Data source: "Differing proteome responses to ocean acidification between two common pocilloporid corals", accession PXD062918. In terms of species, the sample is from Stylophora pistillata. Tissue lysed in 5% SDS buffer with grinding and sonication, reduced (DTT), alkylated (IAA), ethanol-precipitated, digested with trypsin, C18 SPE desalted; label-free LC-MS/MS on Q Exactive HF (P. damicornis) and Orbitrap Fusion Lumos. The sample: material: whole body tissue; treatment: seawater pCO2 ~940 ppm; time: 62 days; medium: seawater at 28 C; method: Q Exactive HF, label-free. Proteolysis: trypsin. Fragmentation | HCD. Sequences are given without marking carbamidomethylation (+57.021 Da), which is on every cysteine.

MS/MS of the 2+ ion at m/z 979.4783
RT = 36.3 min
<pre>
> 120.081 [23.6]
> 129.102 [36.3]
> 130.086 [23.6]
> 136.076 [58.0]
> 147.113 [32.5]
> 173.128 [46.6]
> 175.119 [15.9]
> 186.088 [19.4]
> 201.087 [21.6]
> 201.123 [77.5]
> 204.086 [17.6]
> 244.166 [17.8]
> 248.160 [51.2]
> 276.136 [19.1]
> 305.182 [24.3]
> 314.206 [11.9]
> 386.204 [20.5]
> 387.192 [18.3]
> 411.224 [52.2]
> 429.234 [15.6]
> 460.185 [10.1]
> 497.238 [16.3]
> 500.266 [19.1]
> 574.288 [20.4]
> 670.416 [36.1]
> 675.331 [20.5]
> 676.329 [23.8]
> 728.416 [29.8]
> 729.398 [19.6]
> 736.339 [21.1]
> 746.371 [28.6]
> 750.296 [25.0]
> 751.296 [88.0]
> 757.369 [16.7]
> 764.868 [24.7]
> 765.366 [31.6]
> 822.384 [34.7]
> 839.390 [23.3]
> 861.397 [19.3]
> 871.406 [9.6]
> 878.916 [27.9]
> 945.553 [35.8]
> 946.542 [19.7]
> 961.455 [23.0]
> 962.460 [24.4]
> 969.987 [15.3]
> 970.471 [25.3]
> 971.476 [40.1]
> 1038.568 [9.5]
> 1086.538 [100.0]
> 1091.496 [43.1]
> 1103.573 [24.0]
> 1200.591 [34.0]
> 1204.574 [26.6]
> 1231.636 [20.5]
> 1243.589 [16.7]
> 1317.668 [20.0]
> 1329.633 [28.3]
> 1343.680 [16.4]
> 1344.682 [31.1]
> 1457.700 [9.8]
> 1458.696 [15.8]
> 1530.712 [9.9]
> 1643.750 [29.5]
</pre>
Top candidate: SLIDAQENPKDATYYTK with an M+1 precursor
Conf.: very likely, 90%
Modifications: none | Molecular formula: C86H133N21O31 | Calculated monoisotopic mass: 1955.9476 Da | Matched intensity: 55% | Backbone bonds with an ion: 14 of 16 | Observed mass: 1956.942 Da (M+1 peak) | Order not fixed by the main ion series: S1-L2, P9-K10
Fragment assignments: {"147.113": "y1", "248.160": "y2", "411.224": "y3", "574.288": "y4", "675.331": "y5", "746.371": "y6", "861.397": "y7", "1086.538": "y9", "1200.591": "y10", "1329.633": "y11", "1457.700": "y12", "764.868": "y13 2+", "1643.750": "y14", "822.384": "y14 2+", "878.916": "y15 2+", "201.123": "b2", "314.206": "b3", "429.234": "b4", "500.266": "b5", "757.369": "b7", "871.406": "b8", "129.102": "y1-H2O", "130.086": "y1-NH3", "971.476": "y8-H2O", "765.366": "b14-NH3 2+", "173.128": "a2", "969.987": "p-H2O 2+", "970.471": "p-NH3 2+", "676.329": "int(PKDATY)", "136.076": "Imm-Y", "1458.696": "y12 13C"}